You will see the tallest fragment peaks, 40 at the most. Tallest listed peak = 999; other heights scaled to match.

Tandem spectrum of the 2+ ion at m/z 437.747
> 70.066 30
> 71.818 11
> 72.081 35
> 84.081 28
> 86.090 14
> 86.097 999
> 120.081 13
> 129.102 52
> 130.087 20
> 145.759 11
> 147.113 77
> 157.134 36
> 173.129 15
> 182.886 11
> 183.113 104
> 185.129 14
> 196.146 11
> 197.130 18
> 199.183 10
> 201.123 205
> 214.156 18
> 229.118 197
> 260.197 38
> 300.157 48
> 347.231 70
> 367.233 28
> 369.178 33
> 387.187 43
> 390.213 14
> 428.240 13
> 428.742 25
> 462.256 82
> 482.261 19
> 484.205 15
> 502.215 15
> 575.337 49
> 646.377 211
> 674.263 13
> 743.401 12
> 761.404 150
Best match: LDALDSIK
How sure: secure, 99%
Modified residues: none
Monoisotopic mass: 873.4807 Da
Matched intensity: 84%
From protein: Carbonic anhydrase 2 (CA2, P00921)
Protein positions: 160-167
Annotated peaks:
> 70.066 30 = unassigned
> 71.818 11 = unassigned
> 72.081 35 = unassigned
> 84.081 28 = imm K-17
> 86.090 14 = unassigned
> 86.097 999 = imm L/I
> 120.081 13 = unassigned
> 129.102 52 = y1-18
> 130.087 20 = y1-17
> 145.759 11 = unassigned
> 147.113 77 = y1
> 157.134 36 = internal AL-28
> 173.129 15 = unassigned
> 182.886 11 = unassigned
> 183.113 104 = unassigned
> 185.129 14 = internal AL
> 196.146 11 = unassigned
> 197.130 18 = unassigned
> 199.183 10 = unassigned
> 201.123 205 = a2
> 214.156 18 = unassigned
> 229.118 197 = b2
> 260.197 38 = y2
> 300.157 48 = b3
> 347.231 70 = y3
> 367.233 28 = unassigned
> 369.178 33 = unassigned
> 387.187 43 = internal ALDS
> 390.213 14 = unassigned
> 428.240 13 = unassigned
> 428.742 25 = precursor-18^2
> 462.256 82 = y4
> 482.261 19 = unassigned
> 484.205 15 = unassigned
> 502.215 15 = unassigned
> 575.337 49 = y5
> 646.377 211 = y6
> 674.263 13 = unassigned
> 743.401 12 = y7-18
> 761.404 150 = y7

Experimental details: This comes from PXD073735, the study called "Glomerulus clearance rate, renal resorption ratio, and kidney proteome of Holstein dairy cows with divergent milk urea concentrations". Taxon: Bos taurus. Sample conditions: strain: German Holstein; material: kidney cortex and medulla; medium: total mixed ration, 15% crude protein. Proteolysis was carried out with trypsin. The instrument was Q Exactive HF.